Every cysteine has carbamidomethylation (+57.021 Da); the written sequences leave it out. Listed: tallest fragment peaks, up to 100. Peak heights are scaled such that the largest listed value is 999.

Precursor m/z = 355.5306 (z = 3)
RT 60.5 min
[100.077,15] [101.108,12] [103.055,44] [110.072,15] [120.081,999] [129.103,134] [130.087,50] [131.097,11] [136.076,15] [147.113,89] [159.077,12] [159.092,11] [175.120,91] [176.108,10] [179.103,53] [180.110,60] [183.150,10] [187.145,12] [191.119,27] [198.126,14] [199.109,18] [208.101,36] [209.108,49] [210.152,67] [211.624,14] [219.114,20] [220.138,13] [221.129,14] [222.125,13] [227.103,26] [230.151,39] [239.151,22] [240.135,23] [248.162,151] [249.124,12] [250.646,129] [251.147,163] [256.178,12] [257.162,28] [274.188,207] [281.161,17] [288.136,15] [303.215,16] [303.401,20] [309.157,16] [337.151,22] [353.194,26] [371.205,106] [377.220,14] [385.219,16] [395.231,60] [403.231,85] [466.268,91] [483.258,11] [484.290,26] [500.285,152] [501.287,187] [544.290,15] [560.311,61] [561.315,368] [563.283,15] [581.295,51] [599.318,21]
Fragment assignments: 147.11: y1, 248.16: y2, 395.23: y3, 466.27: y4, 581.30: y5, 257.16: b2, 371.21: b3, 484.29: b4, 599.32: b5, 129.10: y1-H2O, 130.09: y1-NH3, 230.15: y2-H2O, 377.22: y3-H2O, 563.28: y5-H2O, 239.15: b2-H2O, 240.14: b2-NH3, 353.19: b3-H2O, 101.11: a1, 191.12: int AF-CO, 219.11: int AF, 221.13: int FT-CO, 249.12: int FT, 120.08: imm. F
Proposed peptide: KQNLDAFTK
How sure: high
Other contenders: none found
Intensity explained: 49%
From protein: Dihydrolipoyllysine-residue succinyltransferase component of 2-oxoglutarate dehydrogenase complex, mitochondrial (Dlst, Q9VGQ1)
Protein positions: 281-289
Species: Drosophila melanogaster
Neutral mass: 1063.570 Da
Residues whose order the peaks leave open: K1-Q2

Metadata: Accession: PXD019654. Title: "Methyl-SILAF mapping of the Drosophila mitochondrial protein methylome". The sample material stems from Drosophila melanogaster. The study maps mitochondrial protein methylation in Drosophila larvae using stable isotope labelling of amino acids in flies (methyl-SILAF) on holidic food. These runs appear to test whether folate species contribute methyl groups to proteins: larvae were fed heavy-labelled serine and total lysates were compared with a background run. Protease: trypsin. The fragments were produced by HCD.